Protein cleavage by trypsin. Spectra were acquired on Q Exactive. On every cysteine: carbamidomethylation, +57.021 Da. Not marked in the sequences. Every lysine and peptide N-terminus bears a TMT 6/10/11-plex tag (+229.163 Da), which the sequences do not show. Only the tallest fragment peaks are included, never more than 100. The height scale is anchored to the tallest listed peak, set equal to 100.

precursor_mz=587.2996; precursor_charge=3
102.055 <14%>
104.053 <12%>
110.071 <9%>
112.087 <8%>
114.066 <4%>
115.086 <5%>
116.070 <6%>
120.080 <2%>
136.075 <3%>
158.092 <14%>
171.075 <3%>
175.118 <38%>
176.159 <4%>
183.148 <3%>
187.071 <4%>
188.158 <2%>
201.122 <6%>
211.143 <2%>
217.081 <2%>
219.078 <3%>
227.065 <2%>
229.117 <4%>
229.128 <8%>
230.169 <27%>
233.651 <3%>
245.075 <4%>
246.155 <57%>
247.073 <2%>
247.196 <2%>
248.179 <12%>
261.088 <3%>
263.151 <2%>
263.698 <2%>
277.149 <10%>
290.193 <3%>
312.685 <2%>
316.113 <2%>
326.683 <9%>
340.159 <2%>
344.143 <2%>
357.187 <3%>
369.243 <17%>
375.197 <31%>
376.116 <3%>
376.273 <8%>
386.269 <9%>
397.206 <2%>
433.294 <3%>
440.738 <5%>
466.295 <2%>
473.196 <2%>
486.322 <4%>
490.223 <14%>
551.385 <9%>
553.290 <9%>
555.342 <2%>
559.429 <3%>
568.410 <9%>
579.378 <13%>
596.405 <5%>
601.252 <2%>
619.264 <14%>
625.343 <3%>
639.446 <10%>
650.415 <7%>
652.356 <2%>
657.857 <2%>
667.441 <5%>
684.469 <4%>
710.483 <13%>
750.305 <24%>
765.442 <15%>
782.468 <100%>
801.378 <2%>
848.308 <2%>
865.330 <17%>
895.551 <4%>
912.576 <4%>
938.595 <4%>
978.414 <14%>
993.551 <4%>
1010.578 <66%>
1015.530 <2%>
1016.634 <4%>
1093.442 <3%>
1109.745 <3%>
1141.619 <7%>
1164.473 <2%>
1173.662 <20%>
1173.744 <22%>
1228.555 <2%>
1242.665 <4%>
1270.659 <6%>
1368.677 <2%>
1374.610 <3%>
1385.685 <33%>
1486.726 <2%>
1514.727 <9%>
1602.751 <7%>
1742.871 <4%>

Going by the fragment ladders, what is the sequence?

For precursor m/z 587.2996 and charge 3+: neutral mass 1758.877 Da.

y ladder (C-terminus first), start = water + proton (19.018):
y1 175.118: +156.100 = R
y2 246.155: +71.037 = A
y3 375.197: +129.042 = E
y4 490.223: +115.026 = D
y5 619.264: +129.041 = E
y6 750.305: +131.041 = M
y7 865.330: +115.025 = D
y8 978.414: +113.084 = L/I
y9 1093.442: +115.028 = D
y10 1164.473: +71.031 = A
y12 1374.610: +210.137 = a mass that would fit L/I + P
Final y -> MH+: 385.27 = R with the terminal +229.16

The b-ion series, read from the N-terminus, with a start of 1.007 (one proton):
b1 386.269: +385.262 = R with the terminal +229.16
b3 596.405: +210.136 = a mass that would fit L/I + P
b4 667.441: +71.036 = A
b5 782.468: +115.027 = D
b6 895.551: +113.083 = L/I
b7 1010.578: +115.027 = D
b8 1141.619: +131.041 = M
b9 1270.659: +129.040 = E
b10 1385.685: +115.026 = D
b11 1514.727: +129.042 = E
Remainder from the last b ion to MH+ minus water: 227.15 = a mass that would fit A + R, or L/I + N, or Q + V

The steps fix R[gap 210.136]ADLDMEDEAR, where a mass stands for residues that they leave open. Read L as L or I.

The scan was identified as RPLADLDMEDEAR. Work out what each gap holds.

Gap 210.136 -> PL (210.137)
Peptide mass: 1758.877 Da (calculated).

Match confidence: 0.99
Annotated peaks: 782.468 = b5 | 1010.578 = b7 | 246.155 = y2 | 175.118 = y1 | 1385.685 = b10 | 375.197 = y3 | 230.169 = whole tag | 750.305 = y6 | 865.330 = y7 | 765.442 = b5-NH3 | 978.414 = y8 | 619.264 = y5 | 158.092 = y1-NH3 | 490.223 = y4 | 102.055 = E immonium | 579.378 = b3-NH3 | 104.053 = M immonium | 639.446 = a4 | 568.410 = a3 | 1514.727 = b11 | 386.269 = b1 | 112.087 = R-NH3 immonium | 229.128 = y2-NH3 | 650.415 = b4-NH3 | 1141.619 = b8 | 1270.659 = b9 | 201.122 = int DL-CO | 667.441 = b4 | 596.405 = b3 | 993.551 = b7-NH3 | 1242.665 = a9 | 245.075 = int ED | 895.551 = b6 | 229.117 = int DL | 187.071 = int AD | 1093.442 = y9 | 233.651 = b2-NH3++ | 1374.610 = y12 | 357.187 = y3-H2O | 376.116 = int DME | 183.148 = int PL-CO | 261.088 = int ME | 290.193 = b3-NH3++ | 219.078 = int DM-CO | 473.196 = y4-NH3 | 601.252 = y5-H2O | 397.206 = int PLAD | 227.065 = int ED-H2O | 247.073 = int DM | 1164.473 = y10 | 211.143 = int PL | 848.308 = y7-NH3 | 344.143 = int DLD | 1486.726 = a11 | 217.081 = int ED-CO | 316.113 = int DEA | 466.295 = b2-NH3